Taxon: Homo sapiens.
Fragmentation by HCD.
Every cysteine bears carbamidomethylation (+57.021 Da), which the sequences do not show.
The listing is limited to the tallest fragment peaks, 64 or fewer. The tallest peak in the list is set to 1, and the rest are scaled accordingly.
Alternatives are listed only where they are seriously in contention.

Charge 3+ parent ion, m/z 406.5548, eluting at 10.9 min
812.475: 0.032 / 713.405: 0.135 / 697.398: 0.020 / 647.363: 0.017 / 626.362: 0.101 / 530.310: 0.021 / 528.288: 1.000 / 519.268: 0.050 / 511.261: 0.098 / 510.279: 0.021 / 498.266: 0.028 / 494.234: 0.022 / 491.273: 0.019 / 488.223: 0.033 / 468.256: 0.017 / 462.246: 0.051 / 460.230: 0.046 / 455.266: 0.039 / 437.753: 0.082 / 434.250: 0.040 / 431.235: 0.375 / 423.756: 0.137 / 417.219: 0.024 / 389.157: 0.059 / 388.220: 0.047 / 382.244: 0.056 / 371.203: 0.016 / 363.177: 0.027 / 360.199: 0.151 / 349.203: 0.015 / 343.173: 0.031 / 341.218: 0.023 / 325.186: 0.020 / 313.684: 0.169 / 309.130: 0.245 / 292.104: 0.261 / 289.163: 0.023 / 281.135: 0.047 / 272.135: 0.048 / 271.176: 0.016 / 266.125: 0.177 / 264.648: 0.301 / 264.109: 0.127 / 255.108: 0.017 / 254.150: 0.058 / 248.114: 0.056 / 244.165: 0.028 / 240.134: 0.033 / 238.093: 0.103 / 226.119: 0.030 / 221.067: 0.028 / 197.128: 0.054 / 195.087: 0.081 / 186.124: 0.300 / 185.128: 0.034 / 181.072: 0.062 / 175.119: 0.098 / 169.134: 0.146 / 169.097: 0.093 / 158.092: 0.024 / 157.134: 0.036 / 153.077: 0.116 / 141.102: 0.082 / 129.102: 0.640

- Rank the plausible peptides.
  - [Carbamyl]-HGAPVGKPAANR (prob. 0.99)

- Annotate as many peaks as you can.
  528.288,y5
431.235,y4
264.648,y5^2+
186.124,int(GK)
309.130,b3
360.199,y3
169.134,int(PV-CO)
713.405,y7
153.077,a1
238.093,b2
175.119,y1
511.261,y5-NH3
169.097,int(AP)
141.102,int(AP-CO)
181.072,b1
254.150,int(PVG)
382.244,int(PVGK)
197.128,int(PV)
272.135,y2-NH3
281.135,a3
455.266,y9^2+
240.134,int(PAA)
812.475,y8
343.173,y3-NH3
226.119,int(GAP)
158.092,y1-NH3
289.163,y2
325.186,int(GAPV)